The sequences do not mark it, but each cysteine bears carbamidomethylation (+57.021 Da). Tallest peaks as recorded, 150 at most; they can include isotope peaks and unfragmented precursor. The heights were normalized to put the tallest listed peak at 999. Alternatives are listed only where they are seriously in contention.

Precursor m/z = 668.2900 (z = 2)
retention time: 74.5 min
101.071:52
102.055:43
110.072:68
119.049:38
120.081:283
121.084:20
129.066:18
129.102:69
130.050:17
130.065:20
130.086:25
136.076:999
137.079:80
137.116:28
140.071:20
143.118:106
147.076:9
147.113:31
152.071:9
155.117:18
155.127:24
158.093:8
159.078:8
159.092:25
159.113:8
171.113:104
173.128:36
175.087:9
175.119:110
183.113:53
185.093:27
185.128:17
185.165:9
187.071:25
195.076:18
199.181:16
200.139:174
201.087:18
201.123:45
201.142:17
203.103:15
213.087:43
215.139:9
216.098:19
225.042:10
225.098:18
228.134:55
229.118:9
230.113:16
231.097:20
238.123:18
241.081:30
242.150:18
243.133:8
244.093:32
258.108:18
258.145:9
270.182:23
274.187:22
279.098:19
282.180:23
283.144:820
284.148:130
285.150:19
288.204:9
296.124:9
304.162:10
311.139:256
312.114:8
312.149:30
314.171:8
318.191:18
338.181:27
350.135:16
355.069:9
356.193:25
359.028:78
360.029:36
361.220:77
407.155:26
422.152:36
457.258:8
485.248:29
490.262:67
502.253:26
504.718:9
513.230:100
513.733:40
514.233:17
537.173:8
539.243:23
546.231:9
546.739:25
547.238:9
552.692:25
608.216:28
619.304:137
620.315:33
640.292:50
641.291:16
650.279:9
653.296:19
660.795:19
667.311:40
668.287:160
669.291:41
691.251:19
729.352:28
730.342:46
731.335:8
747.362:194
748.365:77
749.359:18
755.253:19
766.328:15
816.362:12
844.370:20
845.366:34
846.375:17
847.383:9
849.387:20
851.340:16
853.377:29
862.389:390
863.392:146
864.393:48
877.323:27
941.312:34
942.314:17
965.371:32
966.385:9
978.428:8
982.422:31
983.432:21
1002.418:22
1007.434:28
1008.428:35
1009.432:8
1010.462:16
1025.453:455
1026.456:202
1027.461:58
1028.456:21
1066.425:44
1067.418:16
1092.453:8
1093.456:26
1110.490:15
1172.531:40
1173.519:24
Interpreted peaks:
175.119  y1+ +R
274.187  y2+ +V
361.220  y3+ +S
490.262  y4+ +E
619.304  y5+ +E
747.362  y6+ +Q
862.389  y7+ +N[Deamidated]
1025.453  y8+ +Y
513.230  y8++
1172.531  y9+ +F
311.139  b2+ +YF
158.093  y1-NH3+
729.352  y6-H2O+
730.342  y6-NH3+
845.366  y7-NH3+
1007.434  y8-H2O+
1008.428  y8-NH3+
504.718  y8-NH3++
283.144  a2+
216.098  N[Deamidated]Q-CO internal
230.113  QE-CO internal
244.093  N[Deamidated]Q internal
258.108  QE internal
279.098  YN[Deamidated] internal
407.155  YN[Deamidated]Q internal
101.071  imm. Q
102.055  imm. E
120.081  imm. F
136.076  imm. Y
121.084  imm. F iso1
137.079  imm. Y iso1
284.148  a2+ iso1
285.150  a2+ iso2
513.733  y8++ iso1
514.233  y8++ iso2
748.365  y6+ iso1
846.375  y7-NH3+ iso1
847.383  y7-NH3+ iso2
863.392  y7+ iso1
864.393  y7+ iso2
1009.432  y8-NH3+ iso1
1026.456  y8+ iso1
1027.461  y8+ iso2
1028.456  y8+ iso3
Leading candidate: YFYN[Deamidated]QEESVR
Probability correct: 0.90
Lower-ranked matches: none close
Modified residues: deamidation on N4 | Molecular formula: C60H82N14O21 | Calculated monoisotopic mass: 1334.5779 Da | Precursor error: -9.3 ppm | Bonds covered: 9 of 9 | Order taken from the database: none

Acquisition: Sample source (organism): Homo sapiens. The sample: material: prostate tissue, formalin-fixed paraffin-embedded; method: Super-SILAC spike-in standard, SAX fractionation, Q Exactive; extract: whole cell protein extract, FASP digest. The digestion used trypsin. The spectra were recorded with HCD fragmentation.